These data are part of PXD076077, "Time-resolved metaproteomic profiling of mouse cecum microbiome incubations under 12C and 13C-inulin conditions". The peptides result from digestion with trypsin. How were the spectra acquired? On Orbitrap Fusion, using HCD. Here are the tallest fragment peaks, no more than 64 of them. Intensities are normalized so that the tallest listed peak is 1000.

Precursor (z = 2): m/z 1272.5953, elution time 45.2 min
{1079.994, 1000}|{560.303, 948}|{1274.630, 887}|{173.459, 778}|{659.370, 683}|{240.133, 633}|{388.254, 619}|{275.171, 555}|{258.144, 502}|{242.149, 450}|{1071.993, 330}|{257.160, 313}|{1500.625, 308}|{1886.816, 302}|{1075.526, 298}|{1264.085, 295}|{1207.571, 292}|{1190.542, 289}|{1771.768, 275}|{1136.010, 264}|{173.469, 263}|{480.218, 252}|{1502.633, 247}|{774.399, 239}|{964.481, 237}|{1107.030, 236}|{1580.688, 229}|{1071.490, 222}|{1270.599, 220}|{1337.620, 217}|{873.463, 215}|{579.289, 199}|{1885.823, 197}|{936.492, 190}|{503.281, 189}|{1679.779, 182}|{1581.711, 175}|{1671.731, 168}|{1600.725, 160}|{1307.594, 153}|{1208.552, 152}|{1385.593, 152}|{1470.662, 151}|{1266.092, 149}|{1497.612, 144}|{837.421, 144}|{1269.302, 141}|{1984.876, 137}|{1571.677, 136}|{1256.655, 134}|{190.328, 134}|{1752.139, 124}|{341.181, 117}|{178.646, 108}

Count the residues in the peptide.
A total of 24 residues.

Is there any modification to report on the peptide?
No.

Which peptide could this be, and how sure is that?
GSLQPGTSHVNEFDSDVDVGDLQK (99%)

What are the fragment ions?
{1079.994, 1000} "y20++"|{560.303, 948} "y5+"|{1274.630, 887} "?"|{173.459, 778} "?"|{659.370, 683} "y6+"|{240.133, 633} "b3-H2O+"|{388.254, 619} "y3+"|{275.171, 555} "y2+"|{258.144, 502} "b3+"|{242.149, 450} "LQ internal"|{1071.993, 330} "y20-NH3++ M+1"|{257.160, 313} "y2-H2O+"|{1500.625, 308} "?"|{1886.816, 302} "y17-NH3+"|{1075.526, 298} "y10+"|{1264.085, 295} "precursor-NH3++"|{1207.571, 292} "b12+"|{1190.542, 289} "y11+"|{1771.768, 275} "?"|{1136.010, 264} "?"|{173.469, 263} "?"|{480.218, 252} "HVNE internal"|{1502.633, 247} "?"|{774.399, 239} "y7+"|{964.481, 237} "b10+"|{1107.030, 236} "?"|{1580.688, 229} "y14+"|{1071.490, 222} "y20-NH3++"|{1270.599, 220} "?"|{1337.620, 217} "y12+"|{873.463, 215} "y8+"|{579.289, 199} "PGTSHV internal"|{1885.823, 197} "b18+"|{936.492, 190} "a10+"|{503.281, 189} "y4+"|{1679.779, 182} "y15+"|{1581.711, 175} "?"|{1671.731, 168} "b16+"|{1600.725, 160} "?"|{1307.594, 153} "?"|{1208.552, 152} "?"|{1385.593, 152} "?"|{1470.662, 151} "?"|{1266.092, 149} "?"|{1497.612, 144} "?"|{837.421, 144} "?"|{1269.302, 141} "?"|{1984.876, 137} "b19+"|{1571.677, 136} "?"|{1256.655, 134} "?"|{190.328, 134} "?"|{1752.139, 124} "?"|{341.181, 117} "?"|{178.646, 108} "?"

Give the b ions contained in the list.
b3, b10, b12, b16, b18 and b19.